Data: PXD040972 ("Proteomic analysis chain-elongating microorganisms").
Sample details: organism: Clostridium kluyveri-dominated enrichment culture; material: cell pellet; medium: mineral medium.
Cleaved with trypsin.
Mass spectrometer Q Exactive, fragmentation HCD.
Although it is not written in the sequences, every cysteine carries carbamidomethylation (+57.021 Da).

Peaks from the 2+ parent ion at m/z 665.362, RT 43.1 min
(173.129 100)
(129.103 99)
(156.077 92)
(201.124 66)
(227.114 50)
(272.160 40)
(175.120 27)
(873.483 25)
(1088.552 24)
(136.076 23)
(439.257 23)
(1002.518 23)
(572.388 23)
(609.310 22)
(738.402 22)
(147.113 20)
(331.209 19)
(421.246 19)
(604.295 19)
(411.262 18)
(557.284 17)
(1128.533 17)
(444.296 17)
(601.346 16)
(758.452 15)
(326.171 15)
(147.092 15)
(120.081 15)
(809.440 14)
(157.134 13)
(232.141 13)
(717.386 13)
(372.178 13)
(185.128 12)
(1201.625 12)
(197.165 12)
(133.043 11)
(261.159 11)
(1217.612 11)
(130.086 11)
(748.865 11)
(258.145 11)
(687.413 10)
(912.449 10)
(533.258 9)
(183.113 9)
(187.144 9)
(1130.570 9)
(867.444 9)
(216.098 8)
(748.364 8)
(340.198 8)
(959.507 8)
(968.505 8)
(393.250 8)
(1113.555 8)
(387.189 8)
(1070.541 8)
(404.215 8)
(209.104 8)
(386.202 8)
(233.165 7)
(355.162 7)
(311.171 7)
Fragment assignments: {"y(1)": 147.113, "y(3)": 404.215, "y(4)": 533.258, "y(5)": 604.295, "y(6)": 717.386, "y(8)": 959.507, "y(9)": 1088.552, "y(10)": 1201.625, "y(1)-H2O": 129.103, "y(1)-NH3": 130.086, "y(2)-H2O": 258.145, "y(3)-H2O": 386.202, "y(3)-NH3": 387.189, "y(9)-H2O": 1070.541}
Putative IDs:
1. KLEELIAEQEK 90%
Chemical formula: C58H100N14O21; Calculated monoisotopic mass: 1328.7187 Da; Matched intensity: 21%; Bonds covered: 8 of 10; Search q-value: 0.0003; Observed mass: 1328.709 Da
Another precursor seems to contribute: ISQEDADKIVGR (2+), giving y(1) 175.120, b(2) 201.124, y(2) 232.141, y(3) 331.209, y(4) 444.296, y(5) 572.388, y(6) 687.413, y(7) 758.452, y(8) 873.483, y(9) 1002.518, y(11) 1217.612